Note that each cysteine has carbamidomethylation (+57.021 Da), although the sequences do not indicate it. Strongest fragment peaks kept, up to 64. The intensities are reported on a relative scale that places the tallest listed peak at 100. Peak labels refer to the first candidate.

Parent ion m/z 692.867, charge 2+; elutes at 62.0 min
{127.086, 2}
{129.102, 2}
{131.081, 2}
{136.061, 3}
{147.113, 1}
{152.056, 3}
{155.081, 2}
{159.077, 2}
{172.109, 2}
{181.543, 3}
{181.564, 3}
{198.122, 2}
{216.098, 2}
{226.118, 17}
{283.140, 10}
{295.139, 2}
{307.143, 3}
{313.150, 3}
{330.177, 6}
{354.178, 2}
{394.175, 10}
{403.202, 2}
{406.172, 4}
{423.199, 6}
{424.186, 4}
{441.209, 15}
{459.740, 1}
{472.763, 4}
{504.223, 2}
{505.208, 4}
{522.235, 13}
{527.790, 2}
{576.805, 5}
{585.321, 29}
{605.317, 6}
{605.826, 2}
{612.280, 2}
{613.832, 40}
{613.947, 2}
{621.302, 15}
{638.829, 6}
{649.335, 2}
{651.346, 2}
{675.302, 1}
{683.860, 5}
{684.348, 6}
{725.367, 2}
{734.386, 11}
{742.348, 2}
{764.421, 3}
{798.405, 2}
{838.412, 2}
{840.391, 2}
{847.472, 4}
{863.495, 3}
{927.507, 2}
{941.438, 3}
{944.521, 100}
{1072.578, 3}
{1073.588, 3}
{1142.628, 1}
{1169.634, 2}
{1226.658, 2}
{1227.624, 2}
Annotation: y1 at 147.11; y2 at 307.14; y3 at 394.18; y4 at 522.24; y5 at 621.30; y6 at 734.39; y7 at 847.47; y8 at 944.52; y8^2 at 472.76; y9 at 1072.58; y10 at 1169.63; y10^2 at 585.32; y11 at 1226.66; y11^2 at 613.83; b2 at 159.08; b3 at 216.10; b4 at 313.15; b5 at 441.21; b7 at 651.35; b9 at 863.50; y1-H2O at 129.10; y4-H2O at 504.22; y4-NH3 at 505.21; y9-H2O^2 at 527.79; y10-NH3^2 at 576.81; y11-NH3^2 at 605.32; b4-H2O at 295.14; b5-H2O at 423.20; b5-NH3 at 424.19; a2 at 131.08; precursor-H2O^2 at 683.86; precursor-NH3^2 at 684.35; internal GP-CO at 127.09; internal GP at 155.08; internal PQ-CO at 198.12; internal PQ at 226.12; internal GPQ at 283.14; internal AGPQ at 354.18; y9 isotope at 1073.59
Leading candidate: SAGPQPLLVQSCK
Assignment confidence: 0.99
Monoisotopic mass: 1383.7180 Da
Explained intensity: 85%
Bond coverage: 11 of 12
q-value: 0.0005
Precursor neutral mass: 1383.719 Da
Specificity: one end was not made by the enzyme
Order not fixed by the main ion series: S1-A2

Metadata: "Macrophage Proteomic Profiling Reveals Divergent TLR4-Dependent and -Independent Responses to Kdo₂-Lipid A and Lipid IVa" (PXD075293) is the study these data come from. Sampled organism(s): Mus musculus. Immortalized mouse bone-marrow-derived macrophages were stimulated with hexa-acylated Kdo2-lipid A or tetra-acylated lipid IVa extracellularly, by transfection, or by Pam3CSK4 priming followed by transfection (non-canonical inflammasome stimulation), and profiled by label-free proteomics. These runs are a pilot comparing acyloxyacyl hydrolase (AOAH) knockout and wild-type macrophages under double stimulation with Kdo2-lipid A. The sample: strain: immortalized bone-marrow-derived macrophages (iBMDM); material: cells; genotype: wild type; treatment: Pam3CSK4 priming then transfected Kdo2-lipid A (double stimulation); time: 6 h priming then 24 h transfection. Cleaved with trypsin. Instrument: LTQ Orbitrap Elite; fragmentation: HCD.